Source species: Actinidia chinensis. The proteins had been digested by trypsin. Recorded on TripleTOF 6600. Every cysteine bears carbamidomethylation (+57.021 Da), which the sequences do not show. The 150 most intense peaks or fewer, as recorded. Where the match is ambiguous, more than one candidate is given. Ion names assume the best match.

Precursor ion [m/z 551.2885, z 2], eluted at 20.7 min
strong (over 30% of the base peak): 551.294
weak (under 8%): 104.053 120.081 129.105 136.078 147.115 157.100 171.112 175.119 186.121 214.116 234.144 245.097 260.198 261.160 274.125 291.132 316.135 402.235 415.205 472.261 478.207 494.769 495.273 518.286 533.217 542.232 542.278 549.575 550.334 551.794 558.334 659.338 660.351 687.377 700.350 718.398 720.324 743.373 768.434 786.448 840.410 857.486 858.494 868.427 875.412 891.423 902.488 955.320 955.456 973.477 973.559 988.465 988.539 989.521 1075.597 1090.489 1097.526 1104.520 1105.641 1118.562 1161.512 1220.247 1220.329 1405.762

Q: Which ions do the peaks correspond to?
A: 104.053 imm. M, 147.115 y1, 171.112 AV internal, 234.144 y2, 245.097 b2, 316.135 b3, 402.235 y4, 415.205 b4, 494.769 y9^2+, 495.273 y9^2+ isotope, 542.278 precursor-18^2+, 551.294 precursor^2+, 551.794 precursor^2+ isotope, 558.334 y5, 687.377 y6, 700.350 b6, 768.434 y7-18, 786.448 y7, 857.486 y8, 858.494 y8 isotope, 868.427 b8, 955.456 b9, 988.539 y9

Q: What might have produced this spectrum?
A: (ac)-AMAVERPASK (confident)